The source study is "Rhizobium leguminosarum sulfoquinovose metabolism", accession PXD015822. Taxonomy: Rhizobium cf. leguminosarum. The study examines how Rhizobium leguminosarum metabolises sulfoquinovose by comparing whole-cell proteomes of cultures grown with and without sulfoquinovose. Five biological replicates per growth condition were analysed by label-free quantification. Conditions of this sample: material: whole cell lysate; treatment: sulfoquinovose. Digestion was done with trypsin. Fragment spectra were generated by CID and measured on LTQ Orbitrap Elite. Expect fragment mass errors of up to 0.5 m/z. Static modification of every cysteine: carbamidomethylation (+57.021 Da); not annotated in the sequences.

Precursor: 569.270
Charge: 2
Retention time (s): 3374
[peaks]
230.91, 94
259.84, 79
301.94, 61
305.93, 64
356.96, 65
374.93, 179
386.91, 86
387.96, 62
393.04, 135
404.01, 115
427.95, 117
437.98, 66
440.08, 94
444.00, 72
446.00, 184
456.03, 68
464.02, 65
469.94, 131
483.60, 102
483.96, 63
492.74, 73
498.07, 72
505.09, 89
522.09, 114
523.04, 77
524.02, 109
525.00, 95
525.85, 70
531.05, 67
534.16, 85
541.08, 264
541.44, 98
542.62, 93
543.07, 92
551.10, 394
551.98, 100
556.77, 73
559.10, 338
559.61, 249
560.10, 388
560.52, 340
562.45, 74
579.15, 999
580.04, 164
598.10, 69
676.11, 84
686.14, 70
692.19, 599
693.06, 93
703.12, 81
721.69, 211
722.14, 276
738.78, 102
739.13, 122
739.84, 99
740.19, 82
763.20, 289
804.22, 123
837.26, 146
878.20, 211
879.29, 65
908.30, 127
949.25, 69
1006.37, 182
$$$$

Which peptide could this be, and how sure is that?
MGADALGEFAR (0.99)

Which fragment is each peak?
393.04 -> y3 +FAR, 522.09 -> y4 +E, 579.15 -> y5 +G, 692.19 -> y6 +L, 763.20 -> y7 +A, 878.20 -> y8 +D, 949.25 -> y9 +A, 1006.37 -> y10 +G, 259.84 -> b3 +MGA, 374.93 -> b4 +D, 446.00 -> b5 +A, 559.10 -> b6 +L, 505.09 -> y4-NH3, 356.96 -> b4-H2O, 427.95 -> b5-H2O, 541.08 -> b6-H2O, 598.10 -> b7-H2O, 531.05 -> a6, 560.10 -> prec-H2O++, 580.04 -> y5 iso1, 693.06 -> y6 iso1, 879.29 -> y8 iso1